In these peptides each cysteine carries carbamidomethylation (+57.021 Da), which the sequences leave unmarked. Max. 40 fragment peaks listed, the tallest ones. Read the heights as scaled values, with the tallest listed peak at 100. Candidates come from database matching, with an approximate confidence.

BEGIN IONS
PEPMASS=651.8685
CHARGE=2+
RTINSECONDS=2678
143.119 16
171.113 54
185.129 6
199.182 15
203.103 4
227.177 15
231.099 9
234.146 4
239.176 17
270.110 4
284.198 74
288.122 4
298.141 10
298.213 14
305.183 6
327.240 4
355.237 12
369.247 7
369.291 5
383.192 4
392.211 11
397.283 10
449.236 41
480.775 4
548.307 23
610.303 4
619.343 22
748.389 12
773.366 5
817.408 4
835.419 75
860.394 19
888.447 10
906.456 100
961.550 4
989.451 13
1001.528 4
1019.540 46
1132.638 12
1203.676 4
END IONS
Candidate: VALLASEAVGSASK
Chance of being right: 99%
Precursor error: +2.6 ppm
From protein: Kinesin-like protein KIF25 (KIF25, Q9UIL4)
Organism: Homo sapiens
Peak annotations:
906.456: y10
835.419: y9
284.198: b3
171.113: b2
1019.540: y11
449.236: y5
548.307: y6
619.343: y7
143.119: a2
199.182: internal-LL-CO
227.177: internal-LL
298.213: internal-ALL
748.389: y8
888.447: y10-H2O
397.283: b4
185.129: internal-AL
305.183: y3
369.291: a4
234.146: y2
288.122: internal-ASE
270.110: internal-ASE-H2O
1001.528: y11-H2O
817.408: y9-H2O

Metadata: organism=Homo sapiens. These are HCD spectra.